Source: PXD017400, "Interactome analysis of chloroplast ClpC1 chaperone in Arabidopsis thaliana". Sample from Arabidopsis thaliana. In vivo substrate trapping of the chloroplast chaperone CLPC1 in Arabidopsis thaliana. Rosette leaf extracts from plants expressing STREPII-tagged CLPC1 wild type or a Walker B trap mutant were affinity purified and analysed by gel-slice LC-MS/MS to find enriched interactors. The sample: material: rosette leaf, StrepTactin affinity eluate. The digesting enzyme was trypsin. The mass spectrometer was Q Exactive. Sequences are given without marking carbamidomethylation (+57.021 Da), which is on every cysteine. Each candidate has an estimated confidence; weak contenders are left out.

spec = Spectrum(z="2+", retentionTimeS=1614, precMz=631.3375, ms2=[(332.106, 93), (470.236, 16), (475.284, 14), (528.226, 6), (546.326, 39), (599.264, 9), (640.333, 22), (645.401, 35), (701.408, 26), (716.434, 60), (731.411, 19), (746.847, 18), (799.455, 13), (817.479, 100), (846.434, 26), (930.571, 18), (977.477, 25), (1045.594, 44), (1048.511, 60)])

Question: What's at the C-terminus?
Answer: Residue: lysine (K).

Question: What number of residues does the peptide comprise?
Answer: Residues: 12.

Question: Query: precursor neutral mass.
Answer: A neutral mass of 1260.660 Da follows from (m/z − 1.00728) × 2.

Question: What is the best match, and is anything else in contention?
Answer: TDDLTAVAQISK (prob. 99%)

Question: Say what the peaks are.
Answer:
| m/z | ion |
|---|---|
| 475.284 | y4 |
| 546.326 | y5 +A |
| 645.401 | y6 +V |
| 716.434 | y7 +A |
| 817.479 | y8 +T |
| 930.571 | y9 +L |
| 1045.594 | y10 +D |
| 332.106 | b3 +TDD |
| 799.455 | y8-18 |
| 528.226 | b5-18 |
| 599.264 | b6-18 |

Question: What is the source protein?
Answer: Alanine-tRNA ligase, putative (DUF760) (At1g48450, Q9LP80), residues 225 to 236; it is shared, with other genes numbering 3.

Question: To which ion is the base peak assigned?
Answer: That peak, m/z 817.479, is y8: the last 8 residues (TAVAQISK), charge 1+.

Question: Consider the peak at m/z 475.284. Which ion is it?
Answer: m/z 475.284 is labelled y4, which refers to the last 4 residues (QISK), charge 1+.